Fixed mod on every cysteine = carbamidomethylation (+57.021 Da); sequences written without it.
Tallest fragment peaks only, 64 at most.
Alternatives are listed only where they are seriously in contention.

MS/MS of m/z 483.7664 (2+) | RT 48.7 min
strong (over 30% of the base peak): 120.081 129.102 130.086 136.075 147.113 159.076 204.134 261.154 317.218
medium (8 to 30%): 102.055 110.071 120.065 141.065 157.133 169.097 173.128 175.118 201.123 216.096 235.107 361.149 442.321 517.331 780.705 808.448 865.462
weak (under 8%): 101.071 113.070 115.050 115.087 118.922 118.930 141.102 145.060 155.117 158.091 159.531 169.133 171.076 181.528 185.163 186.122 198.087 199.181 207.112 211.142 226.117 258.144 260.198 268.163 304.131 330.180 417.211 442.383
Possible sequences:
  TGGSFSILGK (very high)
Modifications: none
Calculated mass: 965.5182 Da
Protein match: 4Fe-4S ferredoxin-type domain-containing protein (HMPREF9195_00940, A0AA87TF56)
Observed mass: 965.518 Da
Order not fixed by the main ion series: S4-F5, S6-I7
Peaks accounted for:
115.050  int GG
120.081  imm. F
129.102  y_1-H2O
130.086  y_1-NH3
141.065  b_2-H2O
145.060  int GS
147.113  y_1
159.076  b_2
173.128  int SI-CO
186.122  y_2-H2O
198.087  b_3-H2O
201.123  int SI
204.134  y_2
207.112  int SF-CO
216.096  b_3
235.107  int SF
317.218  y_3
517.331  y_5
808.448  y_8
865.462  y_9

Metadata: Experimental condition: material: cell pellet. Proteins were digested with trypsin. MS/MS acquired on Q Exactive.